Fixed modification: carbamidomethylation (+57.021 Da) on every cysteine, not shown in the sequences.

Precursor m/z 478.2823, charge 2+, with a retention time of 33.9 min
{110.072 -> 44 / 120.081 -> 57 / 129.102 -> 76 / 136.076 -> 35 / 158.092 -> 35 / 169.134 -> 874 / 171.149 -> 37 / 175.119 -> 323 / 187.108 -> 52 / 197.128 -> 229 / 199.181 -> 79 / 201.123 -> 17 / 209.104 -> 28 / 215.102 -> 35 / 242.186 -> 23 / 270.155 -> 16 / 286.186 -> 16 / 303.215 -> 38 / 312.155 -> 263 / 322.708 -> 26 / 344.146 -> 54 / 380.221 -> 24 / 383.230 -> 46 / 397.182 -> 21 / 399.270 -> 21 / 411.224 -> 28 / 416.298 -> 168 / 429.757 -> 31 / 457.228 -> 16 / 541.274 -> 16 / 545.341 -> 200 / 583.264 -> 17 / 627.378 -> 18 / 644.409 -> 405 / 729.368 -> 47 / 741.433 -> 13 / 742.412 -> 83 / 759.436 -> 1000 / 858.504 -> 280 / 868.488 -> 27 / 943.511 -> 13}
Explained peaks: 175.119 = y1 +R, 303.215 = y2 +K, 416.298 = y3 +L, 545.341 = y4 +E, 644.409 = y5 +V, 322.708 = y5++, 759.436 = y6 +D, 380.221 = y6++, 858.504 = y7 +V, 429.757 = y7++, 197.128 = b2 +PV, 312.155 = b3 +D, 411.224 = b4 +V, 158.092 = y1-NH3, 286.186 = y2-NH3, 399.270 = y3-NH3, 627.378 = y5-NH3, 742.412 = y6-NH3, 169.134 = a2, 383.230 = a4, 187.108 = VD-CO internal, 215.102 = VD internal, 242.186 = LK internal, 344.146 = DVE internal, 457.228 = DVEL internal
First choice: PVDVELKR
How sure: confident
PTMs: none
Precursor mass error: +0.2 ppm
Share of listed intensity explained: 89%
Bond coverage: 7 of 7
Protein match: Carbonic anhydrase-related protein 11 (CA11, O75493)
Residues: 70-77

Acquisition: The specimen is from Homo sapiens. Frag. method: HCD.